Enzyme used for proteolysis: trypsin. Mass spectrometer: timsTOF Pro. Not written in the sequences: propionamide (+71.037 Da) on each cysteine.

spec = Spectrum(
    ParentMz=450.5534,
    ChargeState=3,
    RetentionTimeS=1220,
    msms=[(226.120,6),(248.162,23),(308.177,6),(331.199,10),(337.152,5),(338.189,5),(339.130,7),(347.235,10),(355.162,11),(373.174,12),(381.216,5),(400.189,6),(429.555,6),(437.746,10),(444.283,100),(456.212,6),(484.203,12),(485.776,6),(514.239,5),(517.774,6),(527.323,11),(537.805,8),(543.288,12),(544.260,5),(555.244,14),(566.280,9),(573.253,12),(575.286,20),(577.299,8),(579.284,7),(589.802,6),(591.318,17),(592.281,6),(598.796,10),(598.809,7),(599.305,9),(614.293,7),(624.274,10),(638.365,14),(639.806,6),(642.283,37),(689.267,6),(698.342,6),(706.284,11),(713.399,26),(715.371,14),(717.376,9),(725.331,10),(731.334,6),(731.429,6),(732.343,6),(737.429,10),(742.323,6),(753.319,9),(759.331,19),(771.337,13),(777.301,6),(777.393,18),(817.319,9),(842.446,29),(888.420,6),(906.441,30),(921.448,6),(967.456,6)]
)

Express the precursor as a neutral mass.
1348.638 Da, found by subtracting 1.00728 from the m/z and multiplying the difference by 3.

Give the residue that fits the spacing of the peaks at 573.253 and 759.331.
Gap of 186.078 observed, consistent with residue mass 186.079 for tryptophan (W).

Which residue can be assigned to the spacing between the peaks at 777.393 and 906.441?
The residue matching the gap of 129.048 is glutamate (E), residue mass 129.043.

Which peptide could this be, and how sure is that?
AEDKEWM[Oxidation]PVTK (confidence 99%)

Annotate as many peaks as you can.
248.162 y2, 347.235 y3, 355.162 internal EDK-H2O, 373.174 internal EDK, 444.283 y4, 485.776 y8-CH4SO++, 517.774 y8++, 527.323 y5-CH4SO, 543.288 y9-CH4SO++, 555.244 b5-H2O, 566.280 y9-H2O++, 573.253 b5, 575.286 y9++, 591.318 y5, 639.806 y10++, 713.399 y6-CH4SO, 731.334 a6, 759.331 b6, 777.393 y6, 842.446 y7-CH4SO, 888.420 y7-H2O, 906.441 y7

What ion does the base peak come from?
Assignment for m/z 444.283: y4, i.e. the last 4 residues (PVTK), charge 1+.

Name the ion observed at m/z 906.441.
m/z 906.441 is y7: the last 7 residues (EWMPVTK), charge 1+.